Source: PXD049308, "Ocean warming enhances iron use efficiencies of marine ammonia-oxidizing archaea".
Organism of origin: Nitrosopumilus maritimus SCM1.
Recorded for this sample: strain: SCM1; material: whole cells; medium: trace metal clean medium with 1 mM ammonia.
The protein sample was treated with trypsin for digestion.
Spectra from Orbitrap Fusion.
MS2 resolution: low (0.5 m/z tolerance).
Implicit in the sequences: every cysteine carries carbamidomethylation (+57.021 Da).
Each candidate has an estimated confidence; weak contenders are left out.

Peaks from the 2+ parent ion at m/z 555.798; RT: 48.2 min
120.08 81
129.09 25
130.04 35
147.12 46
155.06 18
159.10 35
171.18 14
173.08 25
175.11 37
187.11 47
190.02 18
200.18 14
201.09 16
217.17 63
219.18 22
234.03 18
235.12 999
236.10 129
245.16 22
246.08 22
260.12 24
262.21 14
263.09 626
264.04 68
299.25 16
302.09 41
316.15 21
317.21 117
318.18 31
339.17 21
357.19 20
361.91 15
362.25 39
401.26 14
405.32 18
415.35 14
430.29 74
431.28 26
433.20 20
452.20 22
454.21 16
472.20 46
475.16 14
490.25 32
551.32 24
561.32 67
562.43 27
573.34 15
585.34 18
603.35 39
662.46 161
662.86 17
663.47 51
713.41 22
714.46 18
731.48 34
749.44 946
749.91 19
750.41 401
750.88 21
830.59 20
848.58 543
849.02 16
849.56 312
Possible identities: {"DFVSTMLGLK": "99%"}
Mods: none; Monoisotopic mass: 1109.5791 Da; Protein match: DUF5343 domain-containing protein (Nmar_0614, A9A381); Residues: 33-42; Taxon: Nitrosopumilus maritimus; Neutral mass: 1109.581 Da; Residues the ladder does not order: D1-F2
Peak labels:
mz,ion
235.12,a2
749.44,y7
263.09,b2
848.58,y8
662.46,y6
317.21,y3
120.08,imm(F)
430.29,y4
561.32,y5
147.12,y1
362.25,b3
130.04,y1-NH3
731.48,y7-H2O
562.43,y5 13C
129.09,y1-H2O
260.12,y2
245.16,b2-H2O